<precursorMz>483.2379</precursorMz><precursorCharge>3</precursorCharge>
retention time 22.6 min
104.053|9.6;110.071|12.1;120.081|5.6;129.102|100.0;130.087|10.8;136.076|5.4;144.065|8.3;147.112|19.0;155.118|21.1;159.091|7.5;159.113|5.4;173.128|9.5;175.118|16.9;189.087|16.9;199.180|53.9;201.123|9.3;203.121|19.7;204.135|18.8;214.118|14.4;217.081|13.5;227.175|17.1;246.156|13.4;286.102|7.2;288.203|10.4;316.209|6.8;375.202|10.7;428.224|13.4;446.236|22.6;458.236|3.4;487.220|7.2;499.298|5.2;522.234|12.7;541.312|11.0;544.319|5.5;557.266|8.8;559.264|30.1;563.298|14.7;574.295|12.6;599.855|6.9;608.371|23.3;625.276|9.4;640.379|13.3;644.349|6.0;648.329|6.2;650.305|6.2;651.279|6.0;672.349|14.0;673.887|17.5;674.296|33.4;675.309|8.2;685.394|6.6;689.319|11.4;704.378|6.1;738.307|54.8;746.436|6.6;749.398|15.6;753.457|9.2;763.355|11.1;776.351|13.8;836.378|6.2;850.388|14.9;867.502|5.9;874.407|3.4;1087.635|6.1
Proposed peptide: ARAEMLSDQAEAR
ID confidence: almost certain
Competing matches: n/a
Chemical formula: C57H98N20O22S
Theoretical neutral mass: 1446.6885 Da
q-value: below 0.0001
From protein: Ribosomal protein L19 (100122206, A0A7M7QWL6)
Measured neutral mass: 1446.692 Da
Order not shown by the fragments: A1-E4
Ions assigned:
ion	m/z
y1+	175.12
y2+	246.16
y3+	375.20
y4+	446.24
y5+	574.30
y6+	689.32
y7+	776.35
b4+	428.22
b5+	559.26
b6+	672.35
b8+	874.41
y5-NH3+	557.27
immonium M	104.05

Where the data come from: Organism of origin: Nasonia vitripennis. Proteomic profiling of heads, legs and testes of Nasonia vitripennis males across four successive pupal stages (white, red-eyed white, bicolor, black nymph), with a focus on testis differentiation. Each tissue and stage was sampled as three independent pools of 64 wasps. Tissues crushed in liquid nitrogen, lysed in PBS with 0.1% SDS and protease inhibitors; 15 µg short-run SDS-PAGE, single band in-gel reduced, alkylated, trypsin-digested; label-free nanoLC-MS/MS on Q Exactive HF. The enzyme used for digestion was trypsin. The mass spectrometer was Q Exactive HF.